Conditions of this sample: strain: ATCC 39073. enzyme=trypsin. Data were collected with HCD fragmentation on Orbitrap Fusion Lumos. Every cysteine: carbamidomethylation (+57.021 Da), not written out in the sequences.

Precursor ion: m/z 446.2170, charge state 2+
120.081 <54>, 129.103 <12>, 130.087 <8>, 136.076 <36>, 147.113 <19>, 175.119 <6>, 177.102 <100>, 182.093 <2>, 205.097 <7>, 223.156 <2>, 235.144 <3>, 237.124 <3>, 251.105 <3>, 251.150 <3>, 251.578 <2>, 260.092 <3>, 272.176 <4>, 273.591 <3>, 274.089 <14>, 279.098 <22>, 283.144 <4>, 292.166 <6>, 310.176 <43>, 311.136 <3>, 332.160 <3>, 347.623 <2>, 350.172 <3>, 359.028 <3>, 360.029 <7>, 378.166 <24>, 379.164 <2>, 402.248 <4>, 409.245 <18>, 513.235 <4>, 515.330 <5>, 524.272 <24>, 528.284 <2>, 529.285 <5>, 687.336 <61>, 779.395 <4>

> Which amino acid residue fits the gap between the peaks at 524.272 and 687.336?
Between the peaks lies a gap of 163.064, matching tyrosine (Y), for which the residue mass is 163.063.

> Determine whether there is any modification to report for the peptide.
No.

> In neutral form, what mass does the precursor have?
M = (m/z − 1.00728) × 2 = 890.419 Da.

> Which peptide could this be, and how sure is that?
GFYDVYK
How sure: 0.99

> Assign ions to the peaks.
120.081 (F immonium); 129.103 (y1-18); 130.087 (y1-17); 136.076 (Y immonium); 147.113 (y1); 177.102 (a2); 205.097 (b2); 251.105 (internal YD-28); 279.098 (internal YD); 292.166 (y2-18); 310.176 (y2); 378.166 (internal YDV); 409.245 (y3); 524.272 (y4); 687.336 (y5)

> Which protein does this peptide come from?
Tyrosine lyase ThiH (Moth_1664, Q2RHX3), residues 2 to 8 (other genes whose proteins hold it: 2).

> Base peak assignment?
The annotation at m/z 177.102 is a2, which stands for the first 2 residues (GF), charge 1+, minus CO.